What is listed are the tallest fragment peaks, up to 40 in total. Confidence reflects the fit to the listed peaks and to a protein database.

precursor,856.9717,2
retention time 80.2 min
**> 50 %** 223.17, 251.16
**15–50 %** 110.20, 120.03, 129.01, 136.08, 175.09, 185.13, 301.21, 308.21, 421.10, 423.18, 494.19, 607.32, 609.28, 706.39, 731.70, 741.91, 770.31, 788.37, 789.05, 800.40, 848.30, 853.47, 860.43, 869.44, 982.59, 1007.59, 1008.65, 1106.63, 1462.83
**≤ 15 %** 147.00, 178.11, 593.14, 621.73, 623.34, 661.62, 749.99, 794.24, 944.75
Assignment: HIGDALVFELSKVER (prob. 99%)
Formula: C77H125N21O23
Calculated monoisotopic mass: 1711.9257 Da
Precursor error: +1.8 ppm
Explained intensity: 60%
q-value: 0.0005
Observed mass: 1711.929 Da
Explained peaks: imm. F 120.03, y1 175.09, a2 223.17, b2 251.16, b3 308.21, b4 423.18, b5 494.19, b6 607.32, b7 706.39, b14^2 770.31, y14^2 788.37, precursor-H2O^2 848.30, b8 853.47, y7 860.43, b9 982.59, y8 1007.59, y8 M+1 1008.65, y9 1106.63, y13 1462.83

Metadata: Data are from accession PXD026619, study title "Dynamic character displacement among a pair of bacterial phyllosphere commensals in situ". Organisms in this study: Rhizobium sp. Leaf68 and Sphingomonas sp. Leaf257. Proteins were subjected to digestion with trypsin. Acquisition: HCD on Orbitrap Fusion. Expect fragment mass errors of up to 0.5 m/z.